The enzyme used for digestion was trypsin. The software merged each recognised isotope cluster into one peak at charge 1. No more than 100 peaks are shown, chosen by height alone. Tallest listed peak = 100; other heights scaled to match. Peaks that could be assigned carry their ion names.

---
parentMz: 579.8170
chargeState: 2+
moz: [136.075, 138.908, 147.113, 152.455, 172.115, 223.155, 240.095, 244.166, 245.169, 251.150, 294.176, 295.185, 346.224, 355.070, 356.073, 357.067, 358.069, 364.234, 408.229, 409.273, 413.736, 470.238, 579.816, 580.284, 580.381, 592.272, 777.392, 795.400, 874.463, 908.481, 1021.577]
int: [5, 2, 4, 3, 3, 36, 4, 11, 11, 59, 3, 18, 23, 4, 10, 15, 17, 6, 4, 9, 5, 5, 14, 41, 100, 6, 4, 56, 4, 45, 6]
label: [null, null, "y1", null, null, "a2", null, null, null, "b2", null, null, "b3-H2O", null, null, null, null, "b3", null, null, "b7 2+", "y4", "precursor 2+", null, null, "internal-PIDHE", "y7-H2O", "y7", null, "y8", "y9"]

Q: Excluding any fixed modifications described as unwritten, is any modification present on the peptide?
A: No, there is none to report.

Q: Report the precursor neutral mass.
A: Result 1157.619 Da; calc: (m/z − 1.00728) × 2.

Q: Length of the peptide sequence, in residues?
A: Peptide length = 10 residues.

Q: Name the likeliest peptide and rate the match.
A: HLLPIDHEGK
Confidence: 99%

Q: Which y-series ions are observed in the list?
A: y1, y4, y7, y8 and y9.

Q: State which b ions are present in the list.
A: b2, b3 and b7.

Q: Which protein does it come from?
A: Plastin-2 (LOC118280711, A0A9R0DXQ2, Spodoptera frugiperda), residues 153 to 162 (shared; other genes: 2).

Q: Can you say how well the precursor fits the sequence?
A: Calculation gives m/z 579.8169, hence an error of +0.1 ppm.